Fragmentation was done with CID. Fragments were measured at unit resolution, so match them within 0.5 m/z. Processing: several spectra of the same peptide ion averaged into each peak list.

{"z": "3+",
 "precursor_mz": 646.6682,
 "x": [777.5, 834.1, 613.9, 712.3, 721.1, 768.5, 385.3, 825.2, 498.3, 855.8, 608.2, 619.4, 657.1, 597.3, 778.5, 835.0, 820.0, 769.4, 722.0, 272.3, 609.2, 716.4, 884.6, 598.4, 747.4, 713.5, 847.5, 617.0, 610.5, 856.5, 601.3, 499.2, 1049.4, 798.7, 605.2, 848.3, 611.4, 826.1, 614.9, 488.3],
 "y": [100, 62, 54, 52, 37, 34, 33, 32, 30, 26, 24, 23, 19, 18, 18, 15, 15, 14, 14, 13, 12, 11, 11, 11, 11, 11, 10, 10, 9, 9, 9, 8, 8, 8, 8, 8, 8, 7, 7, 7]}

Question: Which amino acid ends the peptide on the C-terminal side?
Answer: R, arginine.

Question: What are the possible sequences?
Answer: HNC[Carbamidomethyl]TIPFENLDVLLPR [0.99]

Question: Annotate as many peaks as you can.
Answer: b13^2 777.5; b14^2 834.1; b10^2 613.9; y6 712.3; b12^2 721.1; b13-H2O^2 768.5; y3 385.3; y7 or b14-H2O^2 825.2; y4 498.3; b5-H2O or y10^2 608.2; y11^2 657.1; y5 597.3; y2 272.3; y4 isotope 499.2

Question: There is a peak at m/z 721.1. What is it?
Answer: The signal at m/z 721.1 is annotated b12^2: the first 12 residues (HNCTIPFENLDV), charge 2+.

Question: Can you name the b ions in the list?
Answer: b10, b12, b13 and b14.

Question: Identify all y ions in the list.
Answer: y2, y3, y4, y5, y6 and y11.